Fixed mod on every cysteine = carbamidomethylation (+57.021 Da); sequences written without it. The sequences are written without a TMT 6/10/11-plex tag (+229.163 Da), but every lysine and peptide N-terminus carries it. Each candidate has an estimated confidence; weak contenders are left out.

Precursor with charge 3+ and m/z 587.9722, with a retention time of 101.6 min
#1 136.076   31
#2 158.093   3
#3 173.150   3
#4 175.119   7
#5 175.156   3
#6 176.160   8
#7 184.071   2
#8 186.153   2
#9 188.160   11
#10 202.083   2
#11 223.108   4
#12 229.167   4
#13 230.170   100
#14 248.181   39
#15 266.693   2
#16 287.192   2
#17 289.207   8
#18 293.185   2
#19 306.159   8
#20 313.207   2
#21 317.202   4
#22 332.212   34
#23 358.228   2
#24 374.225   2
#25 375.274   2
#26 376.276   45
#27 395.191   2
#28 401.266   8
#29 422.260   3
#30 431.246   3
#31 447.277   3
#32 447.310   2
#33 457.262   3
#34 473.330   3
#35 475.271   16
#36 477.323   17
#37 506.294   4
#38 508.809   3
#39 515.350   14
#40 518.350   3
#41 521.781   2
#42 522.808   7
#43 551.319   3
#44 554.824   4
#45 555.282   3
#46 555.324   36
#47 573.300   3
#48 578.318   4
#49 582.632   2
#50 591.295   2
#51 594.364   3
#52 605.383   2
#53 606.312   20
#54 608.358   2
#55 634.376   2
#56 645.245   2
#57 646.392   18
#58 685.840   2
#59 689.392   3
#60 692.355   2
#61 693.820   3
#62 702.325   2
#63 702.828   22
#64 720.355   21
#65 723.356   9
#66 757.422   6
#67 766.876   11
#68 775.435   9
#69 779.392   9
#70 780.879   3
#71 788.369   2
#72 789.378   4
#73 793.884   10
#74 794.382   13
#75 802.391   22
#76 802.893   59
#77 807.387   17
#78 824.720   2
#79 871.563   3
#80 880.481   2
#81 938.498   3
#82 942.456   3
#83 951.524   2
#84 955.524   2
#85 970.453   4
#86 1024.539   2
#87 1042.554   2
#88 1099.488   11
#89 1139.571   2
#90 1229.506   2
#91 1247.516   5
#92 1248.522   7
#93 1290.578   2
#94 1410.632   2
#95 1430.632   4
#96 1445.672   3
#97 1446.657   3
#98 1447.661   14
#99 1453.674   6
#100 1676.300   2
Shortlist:
  SGTMNSYEMRK (firm)
Molecular formula: C68[13C]8H126N18[15N]2O23S2; Calculated monoisotopic mass: 1760.8955 Da; Mass error: -0.4 ppm; Backbone bonds with an ion: 10 of 10; Protein's organism: Homo sapiens; Neutral mass: 1760.895 Da; Order not shown by the fragments: none
Assignments:
y1	376.276
y2²⁺	266.693
y3²⁺	332.212
y5	955.524
y6	1042.554
y6²⁺	521.781
y10²⁺	723.356
b1	317.202
b2	374.225
b3	475.271
b4	606.312
b5	720.355
b6	807.387
b7	970.453
b8	1099.488
b10²⁺	693.820
y2-NH3	515.350
y3-NH3	646.392
y4-NH3	775.435
y5-NH3	938.498
y6-H2O	1024.539
y7-NH3	1139.571
y9-H2O²⁺	685.840
b3-H2O	457.262
b6-H2O	789.378
a1	289.207
a3	447.277
a4	578.318
a5	692.355
a6	779.392
a7	942.456
immonium Y	136.076
tag ion	230.170

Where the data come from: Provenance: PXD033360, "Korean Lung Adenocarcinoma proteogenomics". Organism(s): Homo sapiens. The sample: material: lung tissue; clinical group: never-smoker lung adenocarcinoma without EGFR or ALK alteration; extract: tryptic peptides, high-pH reversed-phase fraction, global proteome; fraction: 22. Proteins were subjected to digestion with trypsin. The fragmentation method was HCD, and the measurements were made on Q Exactive.